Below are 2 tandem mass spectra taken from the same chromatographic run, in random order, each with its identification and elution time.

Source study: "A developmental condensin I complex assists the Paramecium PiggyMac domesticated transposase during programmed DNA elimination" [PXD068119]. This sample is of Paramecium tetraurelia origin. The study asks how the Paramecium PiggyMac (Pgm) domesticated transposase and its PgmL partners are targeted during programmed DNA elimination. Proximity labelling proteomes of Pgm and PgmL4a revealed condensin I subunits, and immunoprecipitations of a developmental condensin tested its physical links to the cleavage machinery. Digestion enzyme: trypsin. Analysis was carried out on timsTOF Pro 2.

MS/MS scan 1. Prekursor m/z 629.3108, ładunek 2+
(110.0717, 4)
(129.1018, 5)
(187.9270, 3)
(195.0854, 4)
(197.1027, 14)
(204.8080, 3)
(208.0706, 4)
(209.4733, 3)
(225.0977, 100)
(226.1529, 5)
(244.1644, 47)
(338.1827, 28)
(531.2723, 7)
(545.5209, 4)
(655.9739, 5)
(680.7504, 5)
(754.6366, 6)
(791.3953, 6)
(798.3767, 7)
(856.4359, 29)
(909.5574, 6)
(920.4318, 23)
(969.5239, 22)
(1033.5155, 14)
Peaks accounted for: 110.0717 imm(H); 129.1018 y1-H2O; 197.1027 a2; 225.0977 b2; 226.1529 y2-H2O; 244.1644 y2; 338.1827 b3; 531.2723 y5; 791.3953 y7; 798.3767 b7; 856.4359 y8-CH4SO; 920.4318 y8; 969.5239 y9-CH4SO; 1033.5155 y9
Hits: {"SHIEM[Oxidation]LASQ[Deamidated]PK": "98%"}
tR = 18.9 min

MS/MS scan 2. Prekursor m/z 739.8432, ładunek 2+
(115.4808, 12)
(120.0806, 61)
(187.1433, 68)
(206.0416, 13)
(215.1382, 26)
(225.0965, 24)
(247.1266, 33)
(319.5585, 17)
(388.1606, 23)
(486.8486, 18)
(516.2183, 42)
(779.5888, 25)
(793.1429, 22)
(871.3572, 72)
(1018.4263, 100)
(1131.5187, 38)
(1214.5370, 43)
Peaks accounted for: 120.0806 imm(F); 187.1433 int. LT-CO; 215.1382 int. LT; 225.0965 b2; 247.1266 y2; 388.1606 b3; 516.2183 b4; 871.3572 b7; 1018.4263 b8; 1131.5187 b9; 1214.5370 b10-H2O
Hits: {"SHYQPEEFLTLD": "99%"}
tR = 64.9 min